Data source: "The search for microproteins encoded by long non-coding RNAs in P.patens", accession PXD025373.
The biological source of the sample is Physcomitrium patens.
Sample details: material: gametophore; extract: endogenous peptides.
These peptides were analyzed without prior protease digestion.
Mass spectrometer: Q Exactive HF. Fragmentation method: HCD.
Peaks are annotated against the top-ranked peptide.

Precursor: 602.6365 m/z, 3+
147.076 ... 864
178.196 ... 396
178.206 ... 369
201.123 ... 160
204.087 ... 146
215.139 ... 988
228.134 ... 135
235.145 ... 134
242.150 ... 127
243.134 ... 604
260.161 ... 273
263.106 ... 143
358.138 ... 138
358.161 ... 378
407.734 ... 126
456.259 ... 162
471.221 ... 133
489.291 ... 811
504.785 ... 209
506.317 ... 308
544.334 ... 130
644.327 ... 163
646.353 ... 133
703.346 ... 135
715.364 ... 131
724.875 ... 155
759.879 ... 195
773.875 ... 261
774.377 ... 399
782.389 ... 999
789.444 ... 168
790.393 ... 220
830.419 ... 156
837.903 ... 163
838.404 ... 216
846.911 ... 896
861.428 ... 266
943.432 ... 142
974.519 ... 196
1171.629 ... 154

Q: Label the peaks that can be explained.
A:
y1 +Q: 147.076
y2 +L: 260.161
y7: 790.393
y8 +A: 861.428
y9 +L: 974.519
y13^2+: 724.875
y14^2+ +D: 782.389
y15^2+ +E: 846.911
b2 +IE: 243.134
b3 +D: 358.161
b14^2+: 773.875
b15^2+ +L: 830.419
y2-H2O: 242.150
y15-H2O^2+: 837.903
y15-NH3^2+: 838.404
a2: 215.139
b14^2+ 13C: 774.377

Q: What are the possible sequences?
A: IEDMSQKLADKESALQ [0.99]

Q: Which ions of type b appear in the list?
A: b2, b3, b14 and b15.

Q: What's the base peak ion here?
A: Ion y14^2+ is the peak at m/z 782.389: the last 14 residues (DMSQKLADKESALQ), charge 2+.

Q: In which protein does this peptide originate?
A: Uncharacterized protein (LOC112291213, A0A2K1JGM8), residues 177 to 192.